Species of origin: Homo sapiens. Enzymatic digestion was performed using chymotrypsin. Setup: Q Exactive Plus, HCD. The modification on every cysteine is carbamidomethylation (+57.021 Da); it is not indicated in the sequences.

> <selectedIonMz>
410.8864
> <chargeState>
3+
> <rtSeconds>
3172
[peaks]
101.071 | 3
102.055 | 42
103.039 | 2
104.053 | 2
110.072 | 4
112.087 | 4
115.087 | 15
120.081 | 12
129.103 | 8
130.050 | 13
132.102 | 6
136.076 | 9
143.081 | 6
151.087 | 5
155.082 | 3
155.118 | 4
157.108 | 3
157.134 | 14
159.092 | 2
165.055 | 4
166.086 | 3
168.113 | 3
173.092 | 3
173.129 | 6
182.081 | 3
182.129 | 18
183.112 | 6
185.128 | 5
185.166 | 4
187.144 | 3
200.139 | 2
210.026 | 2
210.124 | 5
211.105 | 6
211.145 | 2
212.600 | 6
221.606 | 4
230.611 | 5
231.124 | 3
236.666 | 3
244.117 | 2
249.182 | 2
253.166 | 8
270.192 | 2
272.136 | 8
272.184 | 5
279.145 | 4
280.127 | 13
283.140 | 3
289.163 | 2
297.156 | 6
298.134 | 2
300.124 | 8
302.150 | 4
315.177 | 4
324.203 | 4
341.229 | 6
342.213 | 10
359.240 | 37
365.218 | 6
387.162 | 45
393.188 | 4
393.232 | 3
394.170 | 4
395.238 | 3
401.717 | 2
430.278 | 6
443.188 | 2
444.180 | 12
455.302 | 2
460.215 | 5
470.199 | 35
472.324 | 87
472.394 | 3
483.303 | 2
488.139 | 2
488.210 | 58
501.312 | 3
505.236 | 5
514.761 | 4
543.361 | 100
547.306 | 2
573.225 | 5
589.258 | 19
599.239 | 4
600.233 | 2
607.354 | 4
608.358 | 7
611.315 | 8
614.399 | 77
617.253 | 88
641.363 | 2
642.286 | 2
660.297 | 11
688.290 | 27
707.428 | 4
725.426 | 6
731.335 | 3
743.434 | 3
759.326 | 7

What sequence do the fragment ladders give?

Since the precursor at m/z 410.8864 has charge 3+, its neutral mass is 1229.637 Da.

y-ion ladder, read starting at the C-terminus, from H2O plus a proton (19.018):
y1 132.102: +113.084 = L/I
y3 359.240: +227.138 = a mass that would fit A + R, or L/I + N, or Q + V
y4 472.324: +113.084 = L/I
y5 543.361: +71.037 = A
y6 614.399: +71.038 = A
y7 743.434: +129.035 = E
The gap from the last y ion to the whole peptide (MH+) is 487.21, which corresponds to a stretch that the mass alone does not identify

b ladder as read from the N-terminus, with a proton (1.007) as the base:
b2 272.136: +271.129 = a mass that would fit D + R
b3 387.162: +115.026 = D
b4 488.210: +101.048 = T
b5 617.253: +129.043 = E
b6 688.290: +71.037 = A
b7 759.326: +71.036 = A

Result: {271.129}DTEAAL{227.138}L, incomplete where a mass is shown. Read L as L or I.

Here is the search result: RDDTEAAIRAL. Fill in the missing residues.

271.129: RD, 271.128 by calculation
227.138: RA, 227.138 by calculation
Peptide mass: 1229.636 Da (calculated).

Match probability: 0.99
Fragment annotation: [(543.361, "y5"), (617.253, "b5"), (472.324, "y4"), (614.399, "y6"), (488.210, "b4"), (387.162, "b3"), (102.055, "immonium E"), (359.240, "y3"), (470.199, "b4-H2O"), (688.290, "b6"), (589.258, "a5"), (115.087, "AA-CO internal"), (660.297, "a6"), (342.213, "y3-NH3"), (300.124, "b5-H2O++"), (272.136, "b2"), (759.326, "b7"), (143.081, "AA internal"), (725.426, "y7-H2O"), (132.102, "y1"), (341.229, "y3-H2O"), (460.215, "a4"), (185.128, "y2-H2O"), (272.184, "y5++"), (599.239, "b5-H2O"), (514.761, "b9++"), (112.087, "immonium R-NH3"), (743.434, "y7"), (731.335, "a7"), (236.666, "y4++"), (270.192, "IR internal"), (455.302, "y4-NH3")]